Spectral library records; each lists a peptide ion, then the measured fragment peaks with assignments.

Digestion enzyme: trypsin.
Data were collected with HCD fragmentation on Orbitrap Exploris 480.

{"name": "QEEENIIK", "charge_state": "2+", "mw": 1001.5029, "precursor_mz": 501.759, "mzs": [147.113, 612.226, 130.086, 260.197, 725.310, 241.082, 492.753, 129.102, 373.208, 195.076, 745.409, 213.087, 235.119, 726.303, 616.366, 571.308, 558.304, 487.323, 355.125, 373.136, 215.139, 727.410, 697.314, 136.076, 129.066, 167.082, 244.093, 230.113, 370.125, 240.098, 459.234, 440.214, 373.280, 259.092, 818.419, 212.103, 838.402, 334.187, 486.220, 598.356], "intensities": [999, 681, 572, 543, 515, 495, 428, 400, 371, 361, 342, 327, 264, 234, 225, 214, 198, 187, 183, 182, 162, 150, 149, 147, 144, 136, 121, 120, 115, 110, 107, 105, 101, 98, 97, 97, 96, 93, 92, 90], "annotation": ["y1", "b5-18", "y1-17", "y2", "b6-18", "b2-17", "p-18(2+)", "y1-18", "y6(2+)", "", "y6", "", "", "", "y5", "", "", "y4", "EEN-18 internal", "EEN internal", "", "", "", "", "", "", "EN internal", "a2", "b3-17", "b2-18", "", "", "y3", "EE internal", "", "", "b7-18", "", "EENI internal", "y5-18"]}
Confidence in the match: 0.99

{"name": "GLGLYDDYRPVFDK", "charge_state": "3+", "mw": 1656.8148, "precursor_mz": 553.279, "mzs": [143.118, 136.076, 893.512, 185.165, 171.113, 129.102, 147.113, 659.309, 604.327, 213.160, 862.484, 120.080, 942.524, 723.405, 744.363, 130.086, 215.138, 1154.551, 924.501, 462.754, 228.970, 1317.606, 204.134, 201.124, 228.135, 284.198, 791.450, 832.442, 894.504, 655.414, 333.178, 446.262, 523.288, 717.415, 262.141, 409.209, 628.390, 175.120, 778.391, 385.256], "intensities": [999, 564, 335, 334, 234, 210, 206, 186, 169, 169, 165, 157, 153, 150, 146, 141, 131, 125, 124, 111, 110, 107, 96, 87, 83, 80, 79, 78, 75, 75, 74, 73, 72, 71, 70, 70, 69, 68, 63, 62], "annotation": ["a2", "immonium Y", "", "", "b2", "y1-18", "y1", "y10(2+)", "", "", "", "immonium F", "", "", "y12(2+)", "y1-17", "", "y9", "y7", "y7(2+)", "", "y10", "", "", "b3", "LGL internal", "", "", "", "", "", "", "", "", "y2", "y3", "", "", "", ""]}
Confidence in the match: 0.99

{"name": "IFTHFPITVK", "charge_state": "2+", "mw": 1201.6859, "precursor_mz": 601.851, "mzs": [557.366, 147.113, 704.434, 233.165, 120.081, 130.086, 129.102, 421.250, 646.335, 942.539, 386.182, 239.114, 471.774, 347.230, 261.159, 246.181, 841.493, 545.308, 285.135, 618.341, 499.266, 939.506, 312.192, 441.249, 175.119, 533.250, 257.140, 471.275, 211.118, 856.468, 1089.607, 393.249, 679.360, 294.181, 411.261, 136.076, 211.144, 173.129, 628.323, 596.320], "intensities": [999, 851, 799, 789, 594, 564, 546, 501, 424, 418, 408, 396, 348, 338, 334, 290, 287, 262, 236, 228, 211, 175, 127, 121, 121, 120, 112, 112, 104, 99, 93, 90, 88, 88, 86, 82, 81, 80, 80, 80], "annotation": ["y5", "y1", "y6", "a2", "immonium F", "y1-17", "y1-18", "y7(2+)", "b5", "y8", "FTH internal", "TH internal", "y8(2+)", "y3", "b2", "y2", "y7", "y9(2+)", "HF internal", "a5", "b4", "b8-18", "PIT internal", "", "", "FTHF internal", "HF-28 internal", "a4", "TH-28 internal", "b7", "y9", "", "", "PIT-18 internal", "PITV internal", "", "PI internal", "", "b5-18", ""]}
Confidence in the match: 0.99